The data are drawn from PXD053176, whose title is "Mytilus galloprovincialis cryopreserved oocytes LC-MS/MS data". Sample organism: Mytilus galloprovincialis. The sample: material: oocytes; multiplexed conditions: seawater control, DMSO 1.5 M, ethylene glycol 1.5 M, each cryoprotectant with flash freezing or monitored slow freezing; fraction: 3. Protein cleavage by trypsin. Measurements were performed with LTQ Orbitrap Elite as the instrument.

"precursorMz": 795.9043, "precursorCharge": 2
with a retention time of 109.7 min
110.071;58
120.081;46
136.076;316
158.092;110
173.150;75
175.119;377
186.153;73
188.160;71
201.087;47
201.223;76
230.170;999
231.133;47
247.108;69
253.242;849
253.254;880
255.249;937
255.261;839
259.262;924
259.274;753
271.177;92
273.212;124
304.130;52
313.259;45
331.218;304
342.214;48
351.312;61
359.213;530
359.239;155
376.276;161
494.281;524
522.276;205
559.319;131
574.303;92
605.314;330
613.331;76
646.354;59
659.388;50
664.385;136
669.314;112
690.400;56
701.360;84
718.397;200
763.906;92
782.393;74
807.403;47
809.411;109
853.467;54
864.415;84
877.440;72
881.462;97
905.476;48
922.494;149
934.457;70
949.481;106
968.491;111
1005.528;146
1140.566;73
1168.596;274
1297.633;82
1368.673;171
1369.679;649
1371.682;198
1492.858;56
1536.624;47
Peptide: (tmt)-EYM(ox)IYSAEALR
Probability correct: 0.99
Calculated mass: 1589.7962 Da
Mass error: -1.4 ppm
Intensity explained: 39%
Backbone bonds with an ion: 8 of 10
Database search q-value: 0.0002
Taxon: Mytilus galloprovincialis
Measured neutral mass: 1589.794 Da
Order not shown by the fragments: A7-E8, A9-L10
What each peak is:
| m/z | ion |
|---|---|
| 175.119 | y(1) |
| 359.239 | y(3) |
| 559.319 | y(5) |
| 646.354 | y(6) |
| 809.411 | y(7) |
| 922.494 | y(8) |
| 359.213 | b(1) |
| 522.276 | b(2) |
| 669.314 | b(3) |
| 782.393 | b(4) |
| 158.092 | y(1)-NH3 |
| 271.177 | y(2)-NH3 |
| 342.214 | y(3)-NH3 |
| 905.476 | y(8)-NH3 |
| 1168.596 | y(10)-CH4SO |
| 605.314 | b(3)-CH4SO |
| 718.397 | b(4)-CH4SO |
| 881.462 | b(5)-CH4SO |
| 968.491 | b(6)-CH4SO |
| 331.218 | a(1) |
| 494.281 | a(2) |
| 763.906 | parent-CH4SO++ |
| 136.076 | imm. Y |
| 230.170 | intact tag |